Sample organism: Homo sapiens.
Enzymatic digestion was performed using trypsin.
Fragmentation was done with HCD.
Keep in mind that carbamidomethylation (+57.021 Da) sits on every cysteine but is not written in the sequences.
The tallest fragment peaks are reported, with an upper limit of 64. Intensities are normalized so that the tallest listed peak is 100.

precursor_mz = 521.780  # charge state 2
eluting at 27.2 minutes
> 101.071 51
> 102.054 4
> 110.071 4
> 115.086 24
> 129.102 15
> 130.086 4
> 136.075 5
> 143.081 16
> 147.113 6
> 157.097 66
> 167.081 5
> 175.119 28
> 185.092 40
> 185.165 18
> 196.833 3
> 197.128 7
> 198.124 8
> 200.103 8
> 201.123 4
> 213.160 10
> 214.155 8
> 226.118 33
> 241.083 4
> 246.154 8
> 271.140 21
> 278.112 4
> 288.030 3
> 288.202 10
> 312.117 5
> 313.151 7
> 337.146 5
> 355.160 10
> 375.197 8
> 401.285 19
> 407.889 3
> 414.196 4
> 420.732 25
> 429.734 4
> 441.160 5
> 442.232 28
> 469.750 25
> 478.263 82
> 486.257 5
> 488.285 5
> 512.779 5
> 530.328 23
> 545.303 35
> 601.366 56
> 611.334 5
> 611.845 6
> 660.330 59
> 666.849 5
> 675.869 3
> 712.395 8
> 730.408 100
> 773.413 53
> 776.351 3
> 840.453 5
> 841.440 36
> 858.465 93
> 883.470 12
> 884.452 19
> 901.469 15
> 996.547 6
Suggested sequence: SPQEAEILR
How sure: near certain
Mods: none
Elemental formula: C44H75N13O16
Calculated monoisotopic mass: 1041.5455 Da
Explained intensity: 61%
Bond coverage: 8 of 8
From protein: Dynein axonemal heavy chain 5 (DNAH5, Q8TE73)
Observed mass: 1041.545 Da
Order not shown by the fragments: none
Fragment annotation: 730.41 -> y6, 858.47 -> y7, 478.26 -> y8++, 157.10 -> a2, 601.37 -> y5, 101.07 -> immonium Q, 185.09 -> b2, 841.44 -> y7-NH3, 226.12 -> internal PQ, 175.12 -> y1, 469.75 -> y8-NH3++, 420.73 -> y7-H2O++, 530.33 -> y4, 401.29 -> y3, 288.20 -> y2, 355.16 -> internal PQE, 712.40 -> y6-H2O, 198.12 -> internal PQ-CO, 313.15 -> b3, 167.08 -> b2-H2O, 840.45 -> y7-H2O, 102.05 -> immonium E, 429.73 -> y7++